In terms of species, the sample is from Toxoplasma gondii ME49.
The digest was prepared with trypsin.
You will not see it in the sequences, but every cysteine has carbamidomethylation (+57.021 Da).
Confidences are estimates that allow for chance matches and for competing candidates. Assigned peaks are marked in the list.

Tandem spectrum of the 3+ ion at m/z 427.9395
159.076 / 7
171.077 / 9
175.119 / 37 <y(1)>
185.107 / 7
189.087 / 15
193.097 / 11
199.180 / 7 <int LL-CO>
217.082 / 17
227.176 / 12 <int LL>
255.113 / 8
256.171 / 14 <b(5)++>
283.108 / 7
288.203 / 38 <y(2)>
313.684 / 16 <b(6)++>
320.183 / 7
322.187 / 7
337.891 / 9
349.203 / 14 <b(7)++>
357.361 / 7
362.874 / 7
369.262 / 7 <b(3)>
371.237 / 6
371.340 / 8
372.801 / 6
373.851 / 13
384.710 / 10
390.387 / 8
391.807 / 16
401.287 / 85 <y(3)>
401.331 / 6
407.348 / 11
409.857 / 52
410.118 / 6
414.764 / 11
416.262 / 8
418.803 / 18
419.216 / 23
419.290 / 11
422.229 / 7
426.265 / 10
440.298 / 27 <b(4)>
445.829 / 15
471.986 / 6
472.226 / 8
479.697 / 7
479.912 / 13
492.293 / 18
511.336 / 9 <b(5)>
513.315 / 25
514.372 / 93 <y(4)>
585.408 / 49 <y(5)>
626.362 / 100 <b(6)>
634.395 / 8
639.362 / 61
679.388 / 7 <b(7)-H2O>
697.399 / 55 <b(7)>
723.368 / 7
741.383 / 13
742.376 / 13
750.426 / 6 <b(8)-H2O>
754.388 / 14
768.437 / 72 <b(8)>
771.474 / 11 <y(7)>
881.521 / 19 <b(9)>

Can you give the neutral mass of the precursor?
It comes to 1280.797 Da, via (m/z − 1.00728) × 3.

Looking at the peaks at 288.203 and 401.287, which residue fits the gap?
Taking the difference yields 113.084, in agreement with leucine or isoleucine (L/I), residue mass 113.084.

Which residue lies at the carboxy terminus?
R, that is, arginine.

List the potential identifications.
1) RVIAADAALLLR, 99%

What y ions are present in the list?
y1, y2, y3, y4, y5 and y7.